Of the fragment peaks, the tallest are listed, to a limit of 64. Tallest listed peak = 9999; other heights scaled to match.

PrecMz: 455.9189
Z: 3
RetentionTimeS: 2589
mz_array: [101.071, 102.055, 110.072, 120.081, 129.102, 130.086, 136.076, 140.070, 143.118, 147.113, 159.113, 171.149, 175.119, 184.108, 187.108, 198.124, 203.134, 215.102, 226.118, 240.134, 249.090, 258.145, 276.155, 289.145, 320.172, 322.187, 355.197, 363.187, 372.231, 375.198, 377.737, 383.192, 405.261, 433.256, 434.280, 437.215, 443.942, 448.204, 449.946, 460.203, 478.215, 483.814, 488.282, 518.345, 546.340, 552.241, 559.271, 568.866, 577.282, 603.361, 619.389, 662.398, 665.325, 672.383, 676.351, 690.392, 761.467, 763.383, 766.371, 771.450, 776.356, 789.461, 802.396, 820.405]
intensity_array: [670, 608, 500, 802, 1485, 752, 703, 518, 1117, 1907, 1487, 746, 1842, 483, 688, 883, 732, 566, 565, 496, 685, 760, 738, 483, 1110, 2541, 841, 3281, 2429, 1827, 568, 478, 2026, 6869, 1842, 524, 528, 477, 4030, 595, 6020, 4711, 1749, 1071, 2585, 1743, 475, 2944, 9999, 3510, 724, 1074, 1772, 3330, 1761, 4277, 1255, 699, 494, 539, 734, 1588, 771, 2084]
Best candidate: RYILGSVVDSEK (0.99)
PTMs: none; Elemental formula: C60H100N16O20; Monoisotopic mass: 1364.7300 Da; Mass error: +3.6 ppm; Bonds covered: 10 of 11; From protein: Rho guanine nucleotide exchange factor 10 (ARHGEF10, O15013); Species: Homo sapiens; Observed mass: 1364.735 Da; Order not shown by the fragments: R1-Y2
Peak identities: 147.113 (y1), 276.155 (y2), 363.187 (y3), 478.215 (y4), 577.282 (y5), 289.145 (y5++), 676.351 (y6), 763.383 (y7), 820.405 (y8), 320.172 (b2), 433.256 (b3), 546.340 (b4), 603.361 (b5), 690.392 (b6), 789.461 (b7), 129.102 (y1-H2O), 130.086 (y1-NH3), 258.145 (y2-H2O), 460.203 (y4-H2O), 559.271 (y5-H2O), 802.396 (y8-H2O), 672.383 (b6-H2O), 771.450 (b7-H2O), 405.261 (a3), 518.345 (a4), 662.398 (a6), 761.467 (a7), 159.113 (int SV-CO), 187.108 (int SV), 215.102 (int VD), 102.055 (immonium E), 136.076 (immonium Y)

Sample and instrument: The sample analysed here came from Homo sapiens. The sample: strain: A549; material: cells; treatment: TNF-alpha; extract: FLAG-TNF receptor complex pull-down, in-gel digestion; method: SILAC labelling; fraction: 2. Digestion of the proteins employed trypsin. The technique used to fragment the peptides was HCD.